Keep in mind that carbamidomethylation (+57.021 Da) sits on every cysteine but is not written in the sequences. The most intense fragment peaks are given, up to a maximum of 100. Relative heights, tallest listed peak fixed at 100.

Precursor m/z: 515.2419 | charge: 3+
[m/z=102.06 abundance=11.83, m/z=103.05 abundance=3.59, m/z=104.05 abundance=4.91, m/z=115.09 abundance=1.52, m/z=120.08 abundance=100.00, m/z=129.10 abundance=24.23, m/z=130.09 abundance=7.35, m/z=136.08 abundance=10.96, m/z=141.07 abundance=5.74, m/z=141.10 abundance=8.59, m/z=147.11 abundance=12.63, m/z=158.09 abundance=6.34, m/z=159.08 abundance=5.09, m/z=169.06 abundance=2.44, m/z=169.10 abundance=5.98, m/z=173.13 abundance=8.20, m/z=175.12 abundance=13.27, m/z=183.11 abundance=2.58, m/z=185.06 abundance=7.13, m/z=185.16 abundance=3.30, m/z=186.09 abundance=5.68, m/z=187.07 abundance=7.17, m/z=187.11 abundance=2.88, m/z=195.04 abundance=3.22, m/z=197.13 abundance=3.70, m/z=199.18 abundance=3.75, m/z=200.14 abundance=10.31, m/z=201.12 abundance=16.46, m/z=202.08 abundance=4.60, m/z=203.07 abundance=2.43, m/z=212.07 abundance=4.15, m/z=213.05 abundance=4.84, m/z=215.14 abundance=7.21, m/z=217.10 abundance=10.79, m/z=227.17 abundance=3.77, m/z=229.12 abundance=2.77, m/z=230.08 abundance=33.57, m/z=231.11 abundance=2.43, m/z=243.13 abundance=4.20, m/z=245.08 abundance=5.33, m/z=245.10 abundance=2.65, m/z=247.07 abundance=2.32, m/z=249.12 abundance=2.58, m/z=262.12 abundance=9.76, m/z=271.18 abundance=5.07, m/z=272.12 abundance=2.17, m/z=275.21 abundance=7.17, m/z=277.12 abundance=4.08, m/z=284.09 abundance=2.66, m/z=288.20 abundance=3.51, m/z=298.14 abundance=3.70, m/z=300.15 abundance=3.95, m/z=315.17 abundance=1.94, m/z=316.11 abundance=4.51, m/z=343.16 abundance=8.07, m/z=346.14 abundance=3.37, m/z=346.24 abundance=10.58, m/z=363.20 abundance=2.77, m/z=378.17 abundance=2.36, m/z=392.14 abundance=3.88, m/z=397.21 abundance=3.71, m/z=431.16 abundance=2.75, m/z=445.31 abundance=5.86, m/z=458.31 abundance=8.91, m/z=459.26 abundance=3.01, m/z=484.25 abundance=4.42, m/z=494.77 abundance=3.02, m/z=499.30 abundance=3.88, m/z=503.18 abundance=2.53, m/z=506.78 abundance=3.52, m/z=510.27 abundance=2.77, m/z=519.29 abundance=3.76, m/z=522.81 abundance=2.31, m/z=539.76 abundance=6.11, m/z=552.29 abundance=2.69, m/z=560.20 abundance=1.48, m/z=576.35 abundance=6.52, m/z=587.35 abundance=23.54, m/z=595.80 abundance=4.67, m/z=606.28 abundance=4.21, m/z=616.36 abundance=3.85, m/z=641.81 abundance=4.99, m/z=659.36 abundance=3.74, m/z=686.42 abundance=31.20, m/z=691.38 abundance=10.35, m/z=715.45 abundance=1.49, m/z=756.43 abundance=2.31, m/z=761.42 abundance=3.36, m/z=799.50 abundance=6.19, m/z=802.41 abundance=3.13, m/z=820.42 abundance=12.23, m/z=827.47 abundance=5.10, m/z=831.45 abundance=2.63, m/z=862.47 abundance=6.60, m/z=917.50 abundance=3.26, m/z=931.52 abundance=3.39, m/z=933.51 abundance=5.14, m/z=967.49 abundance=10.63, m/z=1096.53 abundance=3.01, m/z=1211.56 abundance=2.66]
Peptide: FNADEFEDMVAKK
Reliability: 99%
Next best: nothing close
Elemental formula: C68H102N16O23S
Theoretical neutral mass: 1542.7024 Da
Intensity explained: 40%
Bonds covered: 11 of 12
Organism: Homo sapiens
Precursor neutral mass: 1542.704 Da
Stretches of unproven order: F1-N2
Annotation: 147.11: y1, 275.21: y2, 346.24: y3, 445.31: y4, 576.35: y5, 691.38: y6, 820.42: y7, 967.49: y8, 484.25: y8^2, 1096.53: y9, 1211.56: y10, 606.28: y10^2, 641.81: y11^2, 262.12: b2, 129.10: y1-H2O, 130.09: y1-NH3, 802.41: y7-H2O, 539.76: y9-H2O^2, 245.10: b2-NH3, 431.16: b4-NH3, 560.20: b5-NH3, 316.11: internal-ADE, 346.14: internal-DMV, 392.14: internal-DEF, 102.06: E immonium, 104.05: M immonium, 120.08: F immonium

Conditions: This one is from Homo sapiens. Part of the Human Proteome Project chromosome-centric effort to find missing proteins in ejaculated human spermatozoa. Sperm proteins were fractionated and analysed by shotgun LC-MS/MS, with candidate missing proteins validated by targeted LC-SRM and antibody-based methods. Experimental condition: material: ejaculated spermatozoa. Digested with trypsin. How were the ions fragmented? By HCD.